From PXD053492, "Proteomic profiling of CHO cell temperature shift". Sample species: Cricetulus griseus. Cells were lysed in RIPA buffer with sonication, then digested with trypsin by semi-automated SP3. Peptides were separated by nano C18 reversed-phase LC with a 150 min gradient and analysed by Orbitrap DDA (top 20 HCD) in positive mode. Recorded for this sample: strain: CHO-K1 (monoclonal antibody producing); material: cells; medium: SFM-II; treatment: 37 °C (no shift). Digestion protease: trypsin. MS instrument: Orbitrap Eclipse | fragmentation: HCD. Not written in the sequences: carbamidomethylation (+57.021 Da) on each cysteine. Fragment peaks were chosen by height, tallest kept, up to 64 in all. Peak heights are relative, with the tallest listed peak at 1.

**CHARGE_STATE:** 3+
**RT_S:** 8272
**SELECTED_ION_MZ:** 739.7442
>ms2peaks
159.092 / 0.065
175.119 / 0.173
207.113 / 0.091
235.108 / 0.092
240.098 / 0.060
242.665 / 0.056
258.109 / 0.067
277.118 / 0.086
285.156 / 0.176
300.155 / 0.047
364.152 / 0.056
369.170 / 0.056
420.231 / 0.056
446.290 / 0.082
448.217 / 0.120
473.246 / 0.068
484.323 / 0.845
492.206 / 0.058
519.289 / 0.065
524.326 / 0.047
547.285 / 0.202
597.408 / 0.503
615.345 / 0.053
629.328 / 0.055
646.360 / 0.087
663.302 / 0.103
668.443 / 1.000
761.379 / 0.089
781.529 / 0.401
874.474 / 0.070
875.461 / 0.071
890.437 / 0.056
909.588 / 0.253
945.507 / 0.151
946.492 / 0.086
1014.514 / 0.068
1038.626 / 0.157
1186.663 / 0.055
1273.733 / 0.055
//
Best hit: VGQYVVDLASFEQLALPVLR
Probability correct: 99%
Modifications: none; Monoisotopic mass: 2216.2205 Da; Mass error: -4.4 ppm; Explained intensity: 86%; Cleavages seen: 14 of 19; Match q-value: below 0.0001; Protein: Nucleoside-triphosphatase C1orf57 (Ntpcr, G3GWZ6); Neutral mass: 2216.211 Da
Assigned peaks: y1 at 175.119; int SF-CO at 207.113; int SF at 235.108; int EQ-H2O at 240.098; y4^2+ at 242.665; int EQ at 258.109; int FE at 277.118; b3 at 285.156; int DLA at 300.155; int SFE at 364.152; b4 at 448.217; y4 at 484.323; int SFEQ at 492.206; a5 at 519.289; b5 at 547.285; y5 at 597.408; b6-NH3 at 629.328; b6 at 646.360; y6 at 668.443; b7 at 761.379; y7 at 781.529; b8 at 874.474; y8 at 909.588; b9 at 945.507; b10-H2O at 1014.514; y9 at 1038.626